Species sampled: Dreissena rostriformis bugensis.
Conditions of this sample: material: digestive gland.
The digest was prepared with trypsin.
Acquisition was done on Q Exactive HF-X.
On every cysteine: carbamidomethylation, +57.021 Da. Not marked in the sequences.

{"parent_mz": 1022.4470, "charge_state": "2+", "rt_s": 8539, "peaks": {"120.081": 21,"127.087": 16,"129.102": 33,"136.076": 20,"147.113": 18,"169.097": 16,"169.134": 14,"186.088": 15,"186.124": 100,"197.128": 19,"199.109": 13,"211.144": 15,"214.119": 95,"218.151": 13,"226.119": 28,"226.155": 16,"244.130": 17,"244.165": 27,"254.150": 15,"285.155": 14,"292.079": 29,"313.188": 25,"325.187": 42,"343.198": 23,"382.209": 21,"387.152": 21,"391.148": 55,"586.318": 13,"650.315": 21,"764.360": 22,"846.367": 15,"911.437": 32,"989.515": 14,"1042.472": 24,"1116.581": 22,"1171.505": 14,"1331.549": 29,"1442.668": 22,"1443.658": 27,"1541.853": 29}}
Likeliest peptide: NVVDGDLCEMFNSMDVAK, 0.99
Chemical formula: C84H134N22O31S3; Precursor error: +2.3 ppm; Share of listed intensity explained: 46%; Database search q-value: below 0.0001; Precursor neutral mass: 2042.879 Da
Explained peaks: {"186.124": "a2", "214.119": "b2", "129.102": "y1-H2O", "911.437": "y8", "1331.549": "y11", "313.188": "b3", "1042.472": "y9", "764.360": "y7", "650.315": "y6", "120.081": "imm F", "387.152": "int VDGD", "147.113": "y1", "1171.505": "y10", "218.151": "y2"}